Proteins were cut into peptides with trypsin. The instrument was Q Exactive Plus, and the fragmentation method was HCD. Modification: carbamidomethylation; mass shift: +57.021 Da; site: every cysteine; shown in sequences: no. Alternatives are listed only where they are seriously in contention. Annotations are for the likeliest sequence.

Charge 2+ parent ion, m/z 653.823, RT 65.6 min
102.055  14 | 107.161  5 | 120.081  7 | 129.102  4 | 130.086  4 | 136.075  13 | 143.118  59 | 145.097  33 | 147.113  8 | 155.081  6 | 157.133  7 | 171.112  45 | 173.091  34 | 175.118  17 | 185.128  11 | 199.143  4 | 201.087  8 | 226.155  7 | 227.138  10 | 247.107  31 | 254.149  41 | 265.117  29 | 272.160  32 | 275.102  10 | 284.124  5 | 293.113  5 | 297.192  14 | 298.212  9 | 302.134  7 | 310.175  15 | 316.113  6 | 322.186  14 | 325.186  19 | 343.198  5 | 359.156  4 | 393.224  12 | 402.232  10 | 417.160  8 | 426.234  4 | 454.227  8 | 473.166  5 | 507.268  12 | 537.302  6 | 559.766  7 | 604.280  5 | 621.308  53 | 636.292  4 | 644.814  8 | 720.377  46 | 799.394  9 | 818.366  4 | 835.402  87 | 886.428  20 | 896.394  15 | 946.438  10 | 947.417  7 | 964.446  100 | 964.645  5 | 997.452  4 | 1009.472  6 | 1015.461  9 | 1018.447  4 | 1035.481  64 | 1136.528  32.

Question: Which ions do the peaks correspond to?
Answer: {"964.446": "y8", "835.402": "y7", "1035.481": "y9", "143.118": "a2", "621.308": "y5", "720.377": "y6", "171.112": "b2", "254.149": "b3-H2O", "173.091": "internal-TA", "145.097": "internal-TA-CO", "272.160": "b3", "1136.528": "y10", "325.186": "b4-H2O", "175.118": "y1", "322.186": "y2", "102.055": "imm. E", "507.268": "y4", "393.224": "y3", "946.438": "y8-H2O", "454.227": "b5-H2O", "417.160": "internal-TAED", "201.087": "internal-AE", "644.814": "prec-H2O²⁺", "559.766": "y10-H2O²⁺", "120.081": "imm. F", "302.134": "internal-TAE", "947.417": "y8-NH3", "316.113": "internal-AED", "155.081": "internal-TA-H2O", "604.280": "y5-NH3", "284.124": "internal-TAE-H2O", "343.198": "b4", "1018.447": "y9-NH3"}

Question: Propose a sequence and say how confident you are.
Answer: GLTAEDVNNAFR
Certainty: 99%
Likely also present: ALLIGCNYPGTK, charge 2, m/z 653.85; its peaks: y1 147.113, b2 185.128, b3 298.212, y4 402.232, y8 896.394, y9 1009.472